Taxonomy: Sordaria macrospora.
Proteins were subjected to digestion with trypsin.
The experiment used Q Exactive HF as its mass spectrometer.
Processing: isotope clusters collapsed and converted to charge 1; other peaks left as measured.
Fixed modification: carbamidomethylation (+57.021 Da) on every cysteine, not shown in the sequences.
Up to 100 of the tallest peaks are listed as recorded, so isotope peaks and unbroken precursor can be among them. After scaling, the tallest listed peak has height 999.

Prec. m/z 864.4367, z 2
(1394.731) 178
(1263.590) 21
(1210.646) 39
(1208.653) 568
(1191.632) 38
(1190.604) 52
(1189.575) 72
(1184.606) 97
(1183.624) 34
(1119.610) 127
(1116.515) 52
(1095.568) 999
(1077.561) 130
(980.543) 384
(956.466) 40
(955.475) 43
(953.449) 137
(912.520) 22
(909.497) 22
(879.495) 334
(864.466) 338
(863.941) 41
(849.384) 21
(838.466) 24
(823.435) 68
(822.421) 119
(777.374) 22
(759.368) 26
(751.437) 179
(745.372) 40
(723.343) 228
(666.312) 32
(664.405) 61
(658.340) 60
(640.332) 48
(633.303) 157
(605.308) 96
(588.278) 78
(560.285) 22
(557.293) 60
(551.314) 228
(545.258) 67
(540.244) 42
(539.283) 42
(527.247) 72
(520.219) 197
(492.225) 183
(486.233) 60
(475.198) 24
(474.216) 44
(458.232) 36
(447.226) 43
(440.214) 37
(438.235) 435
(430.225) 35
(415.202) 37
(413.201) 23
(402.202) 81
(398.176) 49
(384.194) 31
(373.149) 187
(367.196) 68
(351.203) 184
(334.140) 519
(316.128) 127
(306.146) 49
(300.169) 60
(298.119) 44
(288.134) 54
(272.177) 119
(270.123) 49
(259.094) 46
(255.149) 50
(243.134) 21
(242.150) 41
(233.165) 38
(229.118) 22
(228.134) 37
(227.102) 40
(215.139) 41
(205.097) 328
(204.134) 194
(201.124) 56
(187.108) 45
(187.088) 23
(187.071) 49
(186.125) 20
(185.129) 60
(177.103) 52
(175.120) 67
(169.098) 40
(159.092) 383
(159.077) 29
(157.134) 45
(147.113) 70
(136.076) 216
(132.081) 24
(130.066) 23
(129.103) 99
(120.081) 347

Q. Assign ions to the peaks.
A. 120.081 (immonium F) | 129.103 (y1-H2O) | 147.113 (y1) | 159.077 (TG internal) | 159.092 (immonium W) | 177.103 (a2) | 186.125 (y2-H2O) | 187.071 (GE internal) | 187.088 (b2-H2O) | 187.108 (y2-NH3) | 201.124 (SL internal) | 204.134 (y2) | 205.097 (b2) | 229.118 (LD internal) | 272.177 (WL-CO internal) | 300.169 (WL internal) | 306.146 (a3) | 316.128 (b3-H2O) | 334.140 (b3) | 351.203 (y3) | 373.149 (GEW internal) | 438.235 (y4) | 486.233 (GEWL internal) | 492.225 (a4) | 520.219 (b4) | 539.283 (y11-H2O++) | 551.314 (y5) | 605.308 (a5) | 633.303 (b5) | 664.405 (y6) | 751.437 (y7) | 849.384 (b7) | 879.495 (y9) | 980.543 (y10) | 1077.561 (y11-H2O) | 1095.568 (y11) | 1191.632 (y12-NH3) | 1208.653 (y12) | 1394.731 (y13)

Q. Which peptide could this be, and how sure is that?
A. FGEWLDTGASLLSFGK - 0.99

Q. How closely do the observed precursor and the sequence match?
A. The error is +1.3 ppm relative to the theoretical m/z of 864.4356.

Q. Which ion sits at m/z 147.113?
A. For m/z 147.113, the assignment is y1: the last residue (K), charge 1+.

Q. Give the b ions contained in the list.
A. b2, b3, b4, b5 and b7.